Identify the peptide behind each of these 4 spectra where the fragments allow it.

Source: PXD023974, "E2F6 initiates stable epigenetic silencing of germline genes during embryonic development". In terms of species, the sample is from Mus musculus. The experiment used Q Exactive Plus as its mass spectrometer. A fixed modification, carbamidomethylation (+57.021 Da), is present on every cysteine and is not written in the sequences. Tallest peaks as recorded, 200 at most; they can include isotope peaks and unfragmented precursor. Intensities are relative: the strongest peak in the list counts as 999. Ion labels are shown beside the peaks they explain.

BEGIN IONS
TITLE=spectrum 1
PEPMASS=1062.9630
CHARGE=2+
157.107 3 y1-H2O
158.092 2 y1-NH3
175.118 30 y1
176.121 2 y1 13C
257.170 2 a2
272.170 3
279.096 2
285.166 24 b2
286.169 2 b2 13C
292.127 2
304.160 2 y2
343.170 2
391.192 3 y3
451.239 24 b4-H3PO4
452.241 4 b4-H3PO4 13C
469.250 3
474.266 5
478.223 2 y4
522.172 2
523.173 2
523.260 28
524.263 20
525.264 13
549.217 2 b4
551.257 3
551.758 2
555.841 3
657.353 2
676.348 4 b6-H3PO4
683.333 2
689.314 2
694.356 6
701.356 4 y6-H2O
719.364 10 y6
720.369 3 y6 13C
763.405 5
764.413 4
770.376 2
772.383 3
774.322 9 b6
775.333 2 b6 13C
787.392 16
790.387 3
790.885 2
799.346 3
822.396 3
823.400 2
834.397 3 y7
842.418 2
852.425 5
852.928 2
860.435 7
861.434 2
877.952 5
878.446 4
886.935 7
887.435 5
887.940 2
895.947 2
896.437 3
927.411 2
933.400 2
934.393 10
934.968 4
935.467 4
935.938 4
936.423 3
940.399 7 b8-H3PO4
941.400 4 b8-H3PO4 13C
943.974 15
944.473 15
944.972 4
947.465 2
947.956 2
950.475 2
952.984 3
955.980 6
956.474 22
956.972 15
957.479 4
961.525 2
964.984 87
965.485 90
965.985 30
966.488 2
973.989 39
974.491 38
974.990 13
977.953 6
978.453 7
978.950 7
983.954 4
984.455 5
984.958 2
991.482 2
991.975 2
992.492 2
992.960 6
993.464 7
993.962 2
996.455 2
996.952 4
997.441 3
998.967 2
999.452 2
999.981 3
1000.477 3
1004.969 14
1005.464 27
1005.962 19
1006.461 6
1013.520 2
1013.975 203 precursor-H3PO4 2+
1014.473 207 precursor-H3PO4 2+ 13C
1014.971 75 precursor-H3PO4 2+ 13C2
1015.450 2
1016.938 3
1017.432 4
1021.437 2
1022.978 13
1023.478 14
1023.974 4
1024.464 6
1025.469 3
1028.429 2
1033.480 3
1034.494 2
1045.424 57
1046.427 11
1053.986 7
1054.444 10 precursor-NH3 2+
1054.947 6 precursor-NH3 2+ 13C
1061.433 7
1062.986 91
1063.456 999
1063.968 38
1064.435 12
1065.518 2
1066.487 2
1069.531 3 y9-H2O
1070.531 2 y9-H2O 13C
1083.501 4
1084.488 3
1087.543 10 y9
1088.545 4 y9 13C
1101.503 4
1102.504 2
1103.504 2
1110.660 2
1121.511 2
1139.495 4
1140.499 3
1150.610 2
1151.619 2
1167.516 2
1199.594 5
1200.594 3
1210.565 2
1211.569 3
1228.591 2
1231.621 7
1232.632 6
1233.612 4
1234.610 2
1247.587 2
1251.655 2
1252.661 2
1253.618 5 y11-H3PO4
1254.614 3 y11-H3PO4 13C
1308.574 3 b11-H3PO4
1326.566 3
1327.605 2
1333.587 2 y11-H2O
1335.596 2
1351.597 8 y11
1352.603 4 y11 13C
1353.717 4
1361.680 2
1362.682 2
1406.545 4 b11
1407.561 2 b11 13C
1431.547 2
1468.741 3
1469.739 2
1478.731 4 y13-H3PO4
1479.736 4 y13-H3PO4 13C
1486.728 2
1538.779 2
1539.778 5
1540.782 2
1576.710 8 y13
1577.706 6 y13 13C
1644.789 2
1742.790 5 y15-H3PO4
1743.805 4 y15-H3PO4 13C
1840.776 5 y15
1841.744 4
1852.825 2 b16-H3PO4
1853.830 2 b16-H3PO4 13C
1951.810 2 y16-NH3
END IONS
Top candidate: RQPS[Phospho]PQPS[Phospho]PRDLQSSER
P(correct): 98%
Cleavages seen: 10 of 16
Measured neutral mass: 2123.911 Da
Order not fixed by the main ion series: R1-Q2, P3-S4, P5-Q6, P7-S8, P9-R10, L12-Q13

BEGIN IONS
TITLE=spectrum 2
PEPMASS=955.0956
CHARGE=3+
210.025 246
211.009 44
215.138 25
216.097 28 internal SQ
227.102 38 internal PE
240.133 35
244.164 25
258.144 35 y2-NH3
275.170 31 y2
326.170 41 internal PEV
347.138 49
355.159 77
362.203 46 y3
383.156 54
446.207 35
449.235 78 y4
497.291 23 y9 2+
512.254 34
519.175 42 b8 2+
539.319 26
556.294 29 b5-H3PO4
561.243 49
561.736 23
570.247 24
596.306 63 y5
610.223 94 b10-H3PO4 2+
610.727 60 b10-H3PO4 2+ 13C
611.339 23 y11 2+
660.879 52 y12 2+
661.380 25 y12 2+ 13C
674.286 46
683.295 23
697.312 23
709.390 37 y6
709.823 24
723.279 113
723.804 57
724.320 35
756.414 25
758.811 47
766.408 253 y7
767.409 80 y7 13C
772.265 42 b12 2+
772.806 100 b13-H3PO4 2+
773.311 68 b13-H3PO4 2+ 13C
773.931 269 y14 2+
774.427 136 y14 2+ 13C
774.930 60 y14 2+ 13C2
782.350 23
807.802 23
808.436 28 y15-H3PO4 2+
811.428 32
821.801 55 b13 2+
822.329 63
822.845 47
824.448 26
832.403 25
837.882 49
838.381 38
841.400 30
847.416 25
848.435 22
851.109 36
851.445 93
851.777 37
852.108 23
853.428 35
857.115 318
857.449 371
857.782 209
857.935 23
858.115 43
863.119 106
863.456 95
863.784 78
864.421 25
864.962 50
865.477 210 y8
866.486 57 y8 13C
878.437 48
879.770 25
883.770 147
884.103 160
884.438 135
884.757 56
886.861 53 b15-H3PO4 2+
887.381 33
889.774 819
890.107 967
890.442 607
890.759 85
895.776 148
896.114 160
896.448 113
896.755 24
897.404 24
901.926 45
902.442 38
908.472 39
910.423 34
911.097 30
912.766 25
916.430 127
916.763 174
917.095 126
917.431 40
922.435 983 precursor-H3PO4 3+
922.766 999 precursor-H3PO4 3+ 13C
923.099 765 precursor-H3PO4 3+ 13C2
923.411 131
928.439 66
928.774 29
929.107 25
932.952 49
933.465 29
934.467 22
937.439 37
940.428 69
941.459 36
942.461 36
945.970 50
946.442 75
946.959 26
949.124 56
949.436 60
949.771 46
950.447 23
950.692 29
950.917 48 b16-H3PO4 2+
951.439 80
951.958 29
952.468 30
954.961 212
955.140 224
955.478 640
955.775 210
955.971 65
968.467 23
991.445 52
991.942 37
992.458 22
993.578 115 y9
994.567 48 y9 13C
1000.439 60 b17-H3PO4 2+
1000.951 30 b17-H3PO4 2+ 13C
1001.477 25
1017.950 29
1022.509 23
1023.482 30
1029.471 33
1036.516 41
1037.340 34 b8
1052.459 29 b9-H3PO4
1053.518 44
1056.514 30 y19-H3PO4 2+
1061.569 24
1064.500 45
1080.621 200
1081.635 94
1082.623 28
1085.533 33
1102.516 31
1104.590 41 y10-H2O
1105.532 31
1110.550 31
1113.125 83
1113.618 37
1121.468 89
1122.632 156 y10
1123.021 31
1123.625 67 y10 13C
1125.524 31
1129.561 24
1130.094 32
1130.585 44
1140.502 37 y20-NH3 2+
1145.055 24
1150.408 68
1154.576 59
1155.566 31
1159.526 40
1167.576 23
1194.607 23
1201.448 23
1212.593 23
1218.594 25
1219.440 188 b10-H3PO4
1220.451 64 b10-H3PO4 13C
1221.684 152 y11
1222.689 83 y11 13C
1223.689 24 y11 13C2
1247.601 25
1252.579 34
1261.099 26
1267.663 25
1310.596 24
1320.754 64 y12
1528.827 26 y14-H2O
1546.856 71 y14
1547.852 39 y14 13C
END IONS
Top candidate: S[Phospho]SRRSSS[Phospho]ELS[Phospho]PEVVEKVGLFSSQK
P(correct): 20%
Lower-ranked matches: SS[Phospho]RRSSS[Phospho]ELS[Phospho]PEVVEKVGLFSSQK (15%); SSRRS[Phospho]SS[Phospho]ELS[Phospho]PEVVEKVGLFSSQK (15%); SSRRSS[Phospho]S[Phospho]ELS[Phospho]PEVVEKVGLFSSQK (10%); another sequence or form (40%)
The peaks do not settle the modification site.
Measured neutral mass: 2862.265 Da

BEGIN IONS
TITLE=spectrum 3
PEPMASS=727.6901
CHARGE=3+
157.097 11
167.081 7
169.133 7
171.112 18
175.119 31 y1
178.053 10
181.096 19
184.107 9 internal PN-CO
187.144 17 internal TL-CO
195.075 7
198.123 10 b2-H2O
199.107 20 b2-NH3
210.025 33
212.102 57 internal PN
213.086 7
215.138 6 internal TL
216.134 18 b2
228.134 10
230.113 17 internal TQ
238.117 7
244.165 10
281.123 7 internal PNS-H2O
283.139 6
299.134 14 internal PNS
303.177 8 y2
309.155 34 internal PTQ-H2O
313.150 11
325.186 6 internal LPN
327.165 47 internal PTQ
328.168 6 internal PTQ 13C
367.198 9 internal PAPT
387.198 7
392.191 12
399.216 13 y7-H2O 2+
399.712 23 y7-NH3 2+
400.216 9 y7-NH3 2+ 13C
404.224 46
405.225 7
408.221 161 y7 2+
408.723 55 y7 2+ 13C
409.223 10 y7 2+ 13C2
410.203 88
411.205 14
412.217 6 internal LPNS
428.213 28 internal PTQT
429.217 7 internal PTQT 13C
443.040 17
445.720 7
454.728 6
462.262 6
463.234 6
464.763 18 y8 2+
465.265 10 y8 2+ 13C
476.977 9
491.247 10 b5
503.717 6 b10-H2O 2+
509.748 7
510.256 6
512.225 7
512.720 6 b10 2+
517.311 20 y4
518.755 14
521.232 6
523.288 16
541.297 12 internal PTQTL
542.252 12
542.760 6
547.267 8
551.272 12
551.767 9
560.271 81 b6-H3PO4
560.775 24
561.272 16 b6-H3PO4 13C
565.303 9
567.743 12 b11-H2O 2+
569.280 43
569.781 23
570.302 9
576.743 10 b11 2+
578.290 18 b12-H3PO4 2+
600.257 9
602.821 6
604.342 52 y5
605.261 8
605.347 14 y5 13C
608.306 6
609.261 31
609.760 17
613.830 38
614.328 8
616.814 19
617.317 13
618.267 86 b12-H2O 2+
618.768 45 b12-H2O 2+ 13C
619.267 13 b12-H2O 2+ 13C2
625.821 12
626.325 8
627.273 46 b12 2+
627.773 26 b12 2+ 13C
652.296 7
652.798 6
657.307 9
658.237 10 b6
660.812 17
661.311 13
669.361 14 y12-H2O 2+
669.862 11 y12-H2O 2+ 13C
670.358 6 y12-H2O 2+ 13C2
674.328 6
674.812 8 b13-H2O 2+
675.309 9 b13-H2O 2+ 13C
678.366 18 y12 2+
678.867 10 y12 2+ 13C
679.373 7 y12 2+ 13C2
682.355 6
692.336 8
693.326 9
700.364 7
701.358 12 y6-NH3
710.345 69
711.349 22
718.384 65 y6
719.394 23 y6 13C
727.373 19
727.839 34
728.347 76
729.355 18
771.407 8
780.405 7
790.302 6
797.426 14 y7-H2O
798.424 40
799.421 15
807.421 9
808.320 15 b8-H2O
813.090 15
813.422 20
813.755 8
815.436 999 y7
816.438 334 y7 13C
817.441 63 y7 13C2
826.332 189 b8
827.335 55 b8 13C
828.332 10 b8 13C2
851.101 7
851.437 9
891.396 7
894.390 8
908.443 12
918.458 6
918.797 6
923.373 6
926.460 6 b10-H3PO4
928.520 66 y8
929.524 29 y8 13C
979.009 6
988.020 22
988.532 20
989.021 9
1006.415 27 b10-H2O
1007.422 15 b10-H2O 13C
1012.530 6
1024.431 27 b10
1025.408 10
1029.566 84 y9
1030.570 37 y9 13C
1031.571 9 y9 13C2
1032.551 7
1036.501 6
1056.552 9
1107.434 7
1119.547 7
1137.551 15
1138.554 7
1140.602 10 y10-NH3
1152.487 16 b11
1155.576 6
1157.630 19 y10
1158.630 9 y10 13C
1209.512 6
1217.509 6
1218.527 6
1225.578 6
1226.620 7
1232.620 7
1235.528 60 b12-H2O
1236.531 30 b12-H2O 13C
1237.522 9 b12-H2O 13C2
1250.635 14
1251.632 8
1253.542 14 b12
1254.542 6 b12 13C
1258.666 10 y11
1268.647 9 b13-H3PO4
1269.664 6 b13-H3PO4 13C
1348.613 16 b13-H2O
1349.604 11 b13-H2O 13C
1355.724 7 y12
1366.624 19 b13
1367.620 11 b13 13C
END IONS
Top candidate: KSTSSS[Phospho]PAPTQTLPNSITQR
P(correct): 55%
Lower-ranked matches: KSTS[Phospho]SSPAPTQTLPNSITQR (20%); KSTSS[Phospho]SPAPTQTLPNSITQR (15%); KST[Phospho]SSSPAPTQTLPNSITQR (5%)
The peaks do not settle the modification site.
Measured neutral mass: 2180.048 Da

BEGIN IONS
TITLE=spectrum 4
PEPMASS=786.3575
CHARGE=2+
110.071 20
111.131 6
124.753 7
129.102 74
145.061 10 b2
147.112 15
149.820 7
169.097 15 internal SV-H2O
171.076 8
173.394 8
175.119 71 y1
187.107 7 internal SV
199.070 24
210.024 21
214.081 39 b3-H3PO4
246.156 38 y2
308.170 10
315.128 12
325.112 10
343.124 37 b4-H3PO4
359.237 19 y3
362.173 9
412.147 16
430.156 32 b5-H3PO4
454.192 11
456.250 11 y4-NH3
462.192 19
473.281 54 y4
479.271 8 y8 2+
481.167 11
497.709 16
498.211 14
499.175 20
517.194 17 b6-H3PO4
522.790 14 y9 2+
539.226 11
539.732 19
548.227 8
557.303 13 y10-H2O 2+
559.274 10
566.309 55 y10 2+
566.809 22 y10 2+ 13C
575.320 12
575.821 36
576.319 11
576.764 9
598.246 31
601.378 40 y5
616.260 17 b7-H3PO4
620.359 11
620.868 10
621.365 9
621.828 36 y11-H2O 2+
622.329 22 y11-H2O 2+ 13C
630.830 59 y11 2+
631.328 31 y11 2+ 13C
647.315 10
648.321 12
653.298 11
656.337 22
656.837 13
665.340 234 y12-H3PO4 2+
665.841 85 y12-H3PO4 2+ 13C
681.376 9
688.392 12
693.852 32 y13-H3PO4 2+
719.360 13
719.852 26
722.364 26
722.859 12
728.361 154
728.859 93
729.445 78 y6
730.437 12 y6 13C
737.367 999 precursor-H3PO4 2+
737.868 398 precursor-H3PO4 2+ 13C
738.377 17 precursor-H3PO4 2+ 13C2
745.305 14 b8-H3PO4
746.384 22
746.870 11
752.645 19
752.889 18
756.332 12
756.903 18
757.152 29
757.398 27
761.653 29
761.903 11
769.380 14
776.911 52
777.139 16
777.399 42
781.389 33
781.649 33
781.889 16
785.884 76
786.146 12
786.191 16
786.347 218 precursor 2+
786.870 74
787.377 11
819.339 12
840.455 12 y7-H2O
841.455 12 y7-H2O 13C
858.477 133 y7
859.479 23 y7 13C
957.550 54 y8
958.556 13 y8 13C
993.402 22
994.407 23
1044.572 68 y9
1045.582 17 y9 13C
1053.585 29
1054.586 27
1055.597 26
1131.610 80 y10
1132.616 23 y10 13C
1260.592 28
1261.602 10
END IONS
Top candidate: SGS[Phospho]ESSVEQKNLAR
P(correct): 98%
Cleavages seen: 12 of 13
Measured neutral mass: 1570.700 Da
Order not fixed by the main ion series: S1-G2